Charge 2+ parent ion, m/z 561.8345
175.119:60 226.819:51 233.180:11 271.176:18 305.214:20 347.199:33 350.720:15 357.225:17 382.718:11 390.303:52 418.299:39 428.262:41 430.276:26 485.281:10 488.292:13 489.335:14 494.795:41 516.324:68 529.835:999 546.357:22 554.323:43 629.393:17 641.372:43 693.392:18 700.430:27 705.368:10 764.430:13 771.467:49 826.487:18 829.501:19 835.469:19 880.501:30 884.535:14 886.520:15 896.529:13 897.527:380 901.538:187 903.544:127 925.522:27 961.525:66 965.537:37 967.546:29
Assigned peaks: y1 175.119, y4 430.276, y7 705.368, b1 418.299, b2 489.335, b3 546.357, b4 693.392, b5 764.430, b6 835.469, y2-NH3 271.176, y7-CH4SO 641.372, b4-CH4SO 629.393, b5-CH4SO 700.430, b6-CH4SO 771.467, a1 390.303, parent-CH4SO^2 529.835, tag ion 305.214
Ranking: {"[TMTpro]-IAGM[Oxidation]AALR": 0.90}
Modifications: a TMTpro tag on the N-terminus and oxidation on M4; Precursor mass error: -0.6 ppm; Organism: Bdellovibrio bacteriovorus; Measured neutral mass: 1121.654 Da; Order not shown by the fragments: none

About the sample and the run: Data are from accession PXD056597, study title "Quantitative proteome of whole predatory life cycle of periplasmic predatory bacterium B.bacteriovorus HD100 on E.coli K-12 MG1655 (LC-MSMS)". Sample from Bdellovibrio bacteriovorus HD100. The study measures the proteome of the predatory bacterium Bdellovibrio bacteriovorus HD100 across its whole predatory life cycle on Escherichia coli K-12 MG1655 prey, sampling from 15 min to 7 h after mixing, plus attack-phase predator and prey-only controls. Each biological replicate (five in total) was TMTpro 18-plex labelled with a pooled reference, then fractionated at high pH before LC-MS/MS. Conditions of this sample: strain: HD100 and K-12 MG1655; material: cell pellet; genotype: wild type; medium: Ca/HEPES buffer. Proteins were digested with trypsin. Recorded on Orbitrap Fusion Lumos.